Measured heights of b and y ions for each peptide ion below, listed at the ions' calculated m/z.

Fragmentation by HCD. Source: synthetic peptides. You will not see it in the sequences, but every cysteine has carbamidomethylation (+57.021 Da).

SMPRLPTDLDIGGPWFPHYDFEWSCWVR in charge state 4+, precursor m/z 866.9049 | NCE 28
(175.119 24) (y1)
(219.080 18) (b2)
(472.234 13) (b4)
(563.782 11) (b10^2+)
(585.318 7) (b5)
(620.297 12) (y4)
(707.329 16) (y5)
(792.838 22) (y11^2+)
(841.364 43) (y12^2+)
(893.409 16) (y6)
(898.445 38) (b8)
(914.899 16) (y13^2+)
(1009.501 9) (b18^2+)
(1011.529 12) (b9)
(1056.465 14) (y15^2+)
(1084.975 9) (y16^2+)
(1113.486 49) (y17^2+)
(1126.556 100) (b10)
(1169.520 16) (y8)
(1227.542 7) (y19^2+)
(1284.547 15) (y9)
(1296.662 11) (b12)
(1353.683 6) (b13)
(1447.610 10) (y10)
(1584.669 7) (y11)
(1681.722 32) (y12)

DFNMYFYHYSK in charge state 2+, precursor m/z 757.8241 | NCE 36
(147.113 20) (y1)
(234.145 39) (y2)
(263.103 96) (b2)
(377.146 100) (b3)
(397.208 67) (y3)
(422.703 2) (y6^2+)
(504.235 3) (y7^2+)
(508.186 12) (b4)
(534.267 83) (y4)
(569.755 1) (y8^2+)
(671.249 3) (b5)
(697.330 42) (y5)
(818.318 2) (b6)
(844.399 49) (y6)
(1007.462 38) (y7)
(1118.440 1) (b8)
(1138.503 13) (y8)
(1252.546 8) (y9)

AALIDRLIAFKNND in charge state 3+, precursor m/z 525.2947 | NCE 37
(134.045 10) (y1)
(143.081 100) (b2)
(248.088 24) (y2)
(256.166 36) (b3)
(319.151 1) (y5^2+)
(320.692 4) (b6^2+)
(362.131 32) (y3)
(369.250 2) (b4)
(490.226 53) (y4)
(545.804 17) (y9^2+)
(603.317 37) (y10^2+)
(637.294 27) (y5)
(640.378 35) (b6)
(659.859 57) (y11^2+)
(708.331 29) (y6)
(716.401 36) (y12^2+)
(751.920 4) (y13^2+)
(753.462 26) (b7)
(821.415 4) (y7)
(866.546 12) (b8)
(937.583 2) (b9)
(1205.627 3) (y10)

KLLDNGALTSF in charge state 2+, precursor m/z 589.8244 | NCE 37
(166.086 100) (y1)
(242.186 3) (b2)
(253.118 74) (y2)
(321.184 3) (b6^2+)
(354.166 6) (y3)
(355.270 9) (b3)
(463.769 3) (b9^2+)
(467.250 2) (y4)
(470.297 10) (b4)
(641.362 21) (b6)
(712.399 56) (b7)
(825.483 27) (b8)
(926.531 10) (b9)
(1013.563 3) (b10)

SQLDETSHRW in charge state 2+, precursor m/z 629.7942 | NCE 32
(216.098 100) (b2)
(329.182 8) (b3)
(361.198 15) (y2)
(408.193 4) (y6^2+)
(444.209 3) (b4)
(465.707 5) (y7^2+)
(498.257 15) (y3)
(522.249 16) (y8^2+)
(527.749 4) (b9^2+)
(585.289 22) (y4)
(586.278 9) (y9^2+)
(686.337 34) (y5)
(815.379 45) (y6)
(898.390 3) (b8)
(930.406 85) (y7)
(1043.490 84) (y8)

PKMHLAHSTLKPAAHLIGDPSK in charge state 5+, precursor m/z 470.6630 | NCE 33
(147.113 21) (y1)
(226.155 13) (b2)
(234.145 20) (y2)
(247.631 3) (b4^2+)
(304.173 4) (b5^2+)
(308.669 1) (y6^2+)
(331.198 100) (y3)
(339.691 2) (b6^2+)
(357.195 6) (b3)
(369.205 7) (y11^3+)
(408.221 12) (b7^2+)
(433.740 4) (y8^2+)
(447.920 1) (b12^3+)
(451.737 7) (b8^2+)
(469.259 4) (y9^2+)
(494.254 8) (b4)
(495.278 4) (b14^3+)
(502.261 13) (b9^2+)
(503.246 28) (y5)
(504.777 2) (y10^2+)
(512.291 2) (y15^3+)
(540.965 23) (b15^3+)
(553.304 22) (y11^2+)
(558.803 6) (b10^2+)
(578.659 8) (b16^3+)
(581.656 2) (y17^3+)
(607.338 6) (b5)
(616.330 23) (y6)
(619.351 3) (y18^3+)
(622.850 2) (b11^2+)
(671.377 3) (b12^2+)
(673.703 5) (b19^3+)
(678.376 7) (b6)
(706.895 3) (b13^2+)
(729.414 10) (y7)
(742.414 2) (b14^2+)
(810.943 2) (b15^2+)
(815.435 3) (b7)
(866.473 3) (y8)
(1003.514 2) (b9)
(1105.600 2) (y11)

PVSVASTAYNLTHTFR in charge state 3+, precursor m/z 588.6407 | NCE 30
(175.119 19) (y1)
(197.128 72) (b2)
(280.651 5) (y4^2+)
(284.160 34) (b3)
(322.187 13) (y2)
(331.174 7) (y5^2+)
(383.229 15) (b4)
(423.235 21) (y3)
(444.738 4) (y7^2+)
(454.266 8) (b5)
(526.270 8) (y8^2+)
(560.294 49) (y4)
(561.788 13) (y9^2+)
(612.312 15) (y10^2+)
(642.346 7) (b7)
(655.828 37) (y11^2+)
(661.342 50) (y5)
(671.344 12) (b13^2+)
(691.347 93) (y12^2+)
(713.383 16) (b8)
(740.881 27) (y13^2+)
(774.426 18) (y6)
(784.397 100) (y14^2+)
(833.931 33) (y15^2+)
(888.469 27) (y7)
(1051.532 29) (y8)
(1122.569 10) (y9)
(1223.617 8) (y10)
(1310.649 6) (y11)

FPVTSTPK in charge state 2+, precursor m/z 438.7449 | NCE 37
(147.113 13) (y1)
(244.166 100) (y2)
(245.128 10) (b2)
(344.197 1) (b3)
(345.213 11) (y3)
(365.211 20) (y7^2+)
(432.245 9) (y4)
(533.293 61) (y5)
(632.361 45) (y6)
(729.414 11) (y7)

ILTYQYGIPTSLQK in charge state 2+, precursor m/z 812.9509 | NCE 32
(147.113 3) (y1)
(227.175 35) (b2)
(275.171 10) (y2)
(328.223 20) (b3)
(388.255 6) (y3)
(475.287 10) (y4)
(491.286 2) (b4)
(567.811 1) (y10^2+)
(576.335 3) (y5)
(619.345 2) (b5)
(649.343 1) (y11^2+)
(673.388 100) (y6)
(782.408 1) (b6)
(786.472 5) (y7)
(839.430 2) (b7)
(843.493 25) (y8)
(952.514 1) (b8)
(1006.557 26) (y9)
(1134.615 6) (y10)
(1297.679 6) (y11)
(1398.726 6) (y12)
(1511.810 1) (y13)

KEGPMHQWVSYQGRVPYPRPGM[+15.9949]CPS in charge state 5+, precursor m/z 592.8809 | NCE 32
(106.050 18) (y1)
(203.103 100) (y2)
(258.145 3) (b2)
(332.157 4) (b8^3+)
(340.663 11) (b6^2+)
(363.133 10) (y3)
(404.692 27) (b7^2+)
(497.732 20) (b8^2+)
(543.260 9) (b5)
(547.266 16) (b9^2+)
(562.272 10) (b14^3+)
(590.782 8) (b10^2+)
(594.280 2) (y15^3+)
(595.295 15) (b15^3+)
(680.318 26) (b6)
(682.000 3) (b17^3+)
(714.351 2) (b18^3+)
(766.385 4) (b19^3+)
(808.377 10) (b7)
(809.385 8) (y14^2+)
(892.438 4) (b15^2+)

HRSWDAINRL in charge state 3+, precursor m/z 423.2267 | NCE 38
(132.102 47) (y1)
(147.587 23) (b2^2+)
(191.103 6) (b3^2+)
(284.143 13) (b4^2+)
(294.167 22) (b2)
(341.656 74) (b5^2+)
(377.175 12) (b6^2+)
(381.199 14) (b3)
(402.246 100) (y3)
(515.330 55) (y4)
(565.807 6) (y9^2+)
(567.279 10) (b4)
(586.367 40) (y5)
(682.306 56) (b5)
(701.394 25) (y6)
(753.343 18) (b6)